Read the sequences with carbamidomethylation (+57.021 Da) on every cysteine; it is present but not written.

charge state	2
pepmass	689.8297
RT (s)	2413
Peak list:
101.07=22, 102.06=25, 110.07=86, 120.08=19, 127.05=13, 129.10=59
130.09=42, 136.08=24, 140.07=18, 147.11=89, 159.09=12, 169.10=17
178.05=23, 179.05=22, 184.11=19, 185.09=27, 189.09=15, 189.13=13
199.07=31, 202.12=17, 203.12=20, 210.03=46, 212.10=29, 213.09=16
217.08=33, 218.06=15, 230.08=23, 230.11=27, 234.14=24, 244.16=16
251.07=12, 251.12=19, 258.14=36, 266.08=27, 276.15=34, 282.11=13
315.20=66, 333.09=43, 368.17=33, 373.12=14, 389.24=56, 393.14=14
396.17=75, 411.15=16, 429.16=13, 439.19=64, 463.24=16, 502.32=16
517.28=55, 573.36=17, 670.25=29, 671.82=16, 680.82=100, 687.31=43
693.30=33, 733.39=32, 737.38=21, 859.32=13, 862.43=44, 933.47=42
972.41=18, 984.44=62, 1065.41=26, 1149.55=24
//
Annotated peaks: y1 (147.11); y2 (276.15); y3 (389.24); y4 (502.32); y5 (573.36); y6 (733.39); y7 (862.43); y8 (933.47); y10 (1149.55); b2 (230.11); y1-H2O (129.10); y1-NH3 (130.09); y2-H2O (258.14); b2-H2O (212.10); b2-NH3 (213.09); b4-NH3 (429.16); b8-H2O (859.32); b9-H2O (972.41); a1 (101.07); a2 (202.12); p-H2O++ (680.82); Imm-E (102.06)
Best hit: QTSEAECAILEK
Conf.: 99%
Other candidates: none close
Elemental formula: C56H95N15O23S; Precursor mass error: +0.2 ppm; Intensity explained: 39%; Bond coverage: 9 of 11; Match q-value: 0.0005; From protein: Uncharacterized protein (PLOB_00033580, A0ABN8NZN7); Position in protein: 387-398; Neutral mass: 1377.645 Da; Cleavage: one end was not made by the enzyme; Stretches of unproven order: Q1-T2, S3-E4

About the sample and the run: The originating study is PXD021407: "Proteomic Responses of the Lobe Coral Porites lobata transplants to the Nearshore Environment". Sample from Porites lobata. The sample: material: coral fragment; extract: host S9 post-mitochondrial protein fraction, tryptic digest. Proteolysis was carried out with trypsin. Tandem mass spectra were obtained on Q Exactive by means of HCD fragmentation.